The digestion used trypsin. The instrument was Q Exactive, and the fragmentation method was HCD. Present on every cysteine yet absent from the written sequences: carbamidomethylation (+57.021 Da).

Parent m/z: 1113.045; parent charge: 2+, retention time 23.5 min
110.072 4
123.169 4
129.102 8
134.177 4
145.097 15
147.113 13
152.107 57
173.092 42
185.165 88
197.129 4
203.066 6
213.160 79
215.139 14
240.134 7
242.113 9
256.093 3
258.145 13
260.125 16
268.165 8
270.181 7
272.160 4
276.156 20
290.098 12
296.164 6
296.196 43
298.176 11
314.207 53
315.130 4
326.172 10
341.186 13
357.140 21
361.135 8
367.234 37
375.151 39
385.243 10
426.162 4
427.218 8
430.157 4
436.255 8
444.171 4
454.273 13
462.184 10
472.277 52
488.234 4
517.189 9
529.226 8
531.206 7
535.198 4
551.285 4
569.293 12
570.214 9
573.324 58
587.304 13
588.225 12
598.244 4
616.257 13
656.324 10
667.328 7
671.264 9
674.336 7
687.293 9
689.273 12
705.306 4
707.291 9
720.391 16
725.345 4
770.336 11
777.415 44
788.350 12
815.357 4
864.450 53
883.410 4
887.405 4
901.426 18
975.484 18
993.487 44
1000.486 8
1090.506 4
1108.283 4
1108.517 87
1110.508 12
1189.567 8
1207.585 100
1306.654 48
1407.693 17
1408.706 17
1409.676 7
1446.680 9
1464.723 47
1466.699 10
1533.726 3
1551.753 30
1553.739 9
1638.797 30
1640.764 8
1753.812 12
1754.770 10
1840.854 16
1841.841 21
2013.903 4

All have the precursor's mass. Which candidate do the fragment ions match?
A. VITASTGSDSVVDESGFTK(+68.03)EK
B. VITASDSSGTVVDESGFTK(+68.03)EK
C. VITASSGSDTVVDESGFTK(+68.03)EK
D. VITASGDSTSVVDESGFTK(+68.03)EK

B. Matched b and y ions by option: 17 for A, 22 for B, 18 for C and 17 for D.

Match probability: 99%
Fragment annotation:
129.10,y1-H2O
145.10,TA-CO internal
147.11,y1
173.09,TA internal
185.17,a2
197.13,IT-H2O internal
203.07,SD internal
213.16,b2
215.14,IT internal
242.11,TAS-H2O internal
258.15,y2-H2O
260.13,TAS internal
270.18,TK(+68.03)-CO internal
276.16,y2
290.10,SDS internal
296.20,b3-H2O
298.18,TK(+68.03) internal
314.21,b3
326.17,K(+68.03)E internal
361.14,ASDS internal
367.23,b4-H2O
375.15,TASD internal
385.24,b4
427.22,TK(+68.03)E internal
472.28,b5
569.29,b6-H2O
573.32,y4
587.30,b6
656.32,b7-H2O
674.34,b7
720.39,y5
777.42,y6
864.45,y7
901.43,b10-H2O
993.49,y8
1090.51,y9-H2O
1108.52,y9
1189.57,y10-H2O
1207.59,y10
1306.65,y11
1407.69,y12
1408.71,y12 13C
1464.72,y13
1551.75,y14
1638.80,y15
1753.81,b18
1840.85,y17